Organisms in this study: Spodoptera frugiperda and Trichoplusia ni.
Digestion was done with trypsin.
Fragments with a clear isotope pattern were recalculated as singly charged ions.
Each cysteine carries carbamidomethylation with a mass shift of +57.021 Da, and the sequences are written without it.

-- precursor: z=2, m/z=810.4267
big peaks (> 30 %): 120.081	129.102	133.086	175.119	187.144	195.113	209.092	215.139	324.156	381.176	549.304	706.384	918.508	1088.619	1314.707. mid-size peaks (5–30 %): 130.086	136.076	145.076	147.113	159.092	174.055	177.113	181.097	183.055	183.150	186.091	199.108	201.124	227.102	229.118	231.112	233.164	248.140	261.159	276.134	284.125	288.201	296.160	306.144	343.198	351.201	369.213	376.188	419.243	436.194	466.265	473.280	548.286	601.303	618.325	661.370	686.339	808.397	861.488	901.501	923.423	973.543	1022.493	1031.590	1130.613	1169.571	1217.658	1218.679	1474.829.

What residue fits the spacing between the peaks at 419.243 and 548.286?
Between the peaks lies a gap of 129.043, matching glutamate (E), for which the residue mass is 129.043.

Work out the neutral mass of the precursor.
The expression (m/z − 1.00728) × 2 evaluates to 1618.839 Da.

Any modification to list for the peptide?
Modified: yes (cyclisation to pyroglutamate on the N-terminus).

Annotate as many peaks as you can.
175.119 y1; 181.097 a2; 209.092 b2; 284.125 int PEG; 288.201 y2; 306.144 b3; 324.156 int PPE; 381.176 int PPEG; 419.243 y3; 548.286 y4; 661.370 y5; 706.384 y13(2+); 861.488 y7; 918.508 y8; 1031.590 y9; 1088.619 y10; 1217.658 y11; 1314.707 y12

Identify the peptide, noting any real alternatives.
(-17.03)-QPPPEGLGSLIEMLR
ID confidence: 99%

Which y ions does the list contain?
y1, y2, y3, y4, y5, y7, y8, y9, y10, y11, y12 and y13.